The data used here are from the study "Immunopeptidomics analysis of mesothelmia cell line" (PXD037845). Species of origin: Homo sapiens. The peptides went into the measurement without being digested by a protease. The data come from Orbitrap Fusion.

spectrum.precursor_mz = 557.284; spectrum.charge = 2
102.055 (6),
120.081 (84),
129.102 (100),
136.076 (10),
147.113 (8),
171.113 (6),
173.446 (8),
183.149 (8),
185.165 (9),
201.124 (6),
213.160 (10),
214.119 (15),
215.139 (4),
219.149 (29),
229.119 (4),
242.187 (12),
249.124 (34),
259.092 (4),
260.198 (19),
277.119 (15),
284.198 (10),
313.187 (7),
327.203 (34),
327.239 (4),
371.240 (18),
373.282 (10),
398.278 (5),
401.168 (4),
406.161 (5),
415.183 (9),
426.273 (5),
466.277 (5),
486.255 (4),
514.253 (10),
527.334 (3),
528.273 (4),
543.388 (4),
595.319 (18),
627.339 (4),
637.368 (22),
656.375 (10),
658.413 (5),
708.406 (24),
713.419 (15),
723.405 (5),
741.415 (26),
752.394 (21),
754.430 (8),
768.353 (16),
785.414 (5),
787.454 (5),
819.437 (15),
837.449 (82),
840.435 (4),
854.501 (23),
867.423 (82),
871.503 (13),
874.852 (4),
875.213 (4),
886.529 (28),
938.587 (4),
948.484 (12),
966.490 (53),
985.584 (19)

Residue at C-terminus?
Y (tyrosine).

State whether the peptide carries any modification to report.
Modifications to report: none.

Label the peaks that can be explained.
  466.277 y_3
  595.319 y_4
  708.406 y_5
  837.449 y_6
  966.490 y_7
  277.119 b_2
  406.161 b_3
  819.437 y_6-H2O
  948.484 y_7-H2O
  249.124 a_2
  527.334 internal LERK
  102.055 imm(E)
  120.081 imm(F)
  136.076 imm(Y)

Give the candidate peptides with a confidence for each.
FEELERKY 99%
Looks chimeric with: KVVEDGILKL, charge 2, m/z 557.35; its peaks: y_2 260.198, b_3 327.239, y_3 373.282, y_5 543.388, y_6 658.413, b_7 741.415, y_7 787.454, b_8 854.501, y_8 886.529